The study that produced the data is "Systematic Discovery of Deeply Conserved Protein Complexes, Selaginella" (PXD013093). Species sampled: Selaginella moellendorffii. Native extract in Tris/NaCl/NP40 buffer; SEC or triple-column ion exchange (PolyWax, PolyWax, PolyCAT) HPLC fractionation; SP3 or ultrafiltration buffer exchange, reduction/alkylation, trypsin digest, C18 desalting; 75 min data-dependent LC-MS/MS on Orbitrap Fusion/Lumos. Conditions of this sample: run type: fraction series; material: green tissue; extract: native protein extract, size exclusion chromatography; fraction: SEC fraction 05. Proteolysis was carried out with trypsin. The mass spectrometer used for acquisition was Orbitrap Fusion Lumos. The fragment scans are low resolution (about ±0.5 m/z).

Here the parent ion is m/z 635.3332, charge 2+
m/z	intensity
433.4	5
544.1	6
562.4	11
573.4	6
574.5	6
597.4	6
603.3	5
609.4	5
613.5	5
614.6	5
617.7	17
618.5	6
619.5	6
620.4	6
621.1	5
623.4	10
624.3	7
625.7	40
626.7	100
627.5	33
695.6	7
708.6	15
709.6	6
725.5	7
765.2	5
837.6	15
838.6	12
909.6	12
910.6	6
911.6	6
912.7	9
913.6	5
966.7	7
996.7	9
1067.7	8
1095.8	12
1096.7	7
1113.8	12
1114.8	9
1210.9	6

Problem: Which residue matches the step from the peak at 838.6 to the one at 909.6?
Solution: A residue mass of 71.0, that of alanine (A), matches the observed gap of 71.0.

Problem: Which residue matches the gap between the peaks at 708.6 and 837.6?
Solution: Gap: 129.0 | Match: glutamate (E) | Residue mass: 129.0

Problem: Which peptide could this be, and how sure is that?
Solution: RFEEYLASVR 0.99

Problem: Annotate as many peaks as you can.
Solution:
b3+	433.4
b4+	562.4
precursor-H2O++	626.7
y6+	708.6
y6+ isotope	709.6
b5+	725.5
y7+	837.6
b6+	838.6
b7+	909.6
b7+ isotope	910.6
y8+	966.7
b8+	996.7
a9+	1067.7
b9+	1095.8
y9+	1113.8
y9+ isotope	1114.8

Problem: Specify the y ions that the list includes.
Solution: y6, y7, y8 and y9.

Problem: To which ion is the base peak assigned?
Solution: m/z 626.7 is identified as precursor-H2O++, representing the whole peptide after loss of water.

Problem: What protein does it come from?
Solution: long-chain-alcohol oxidase (SELMODRAFT_116855, D8SH84), residues 565 to 574 (not unique: other genes encoding it, 2).

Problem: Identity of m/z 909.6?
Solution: m/z 909.6 is labelled b7+, which refers to the first 7 residues (RFEEYLA), charge 1+.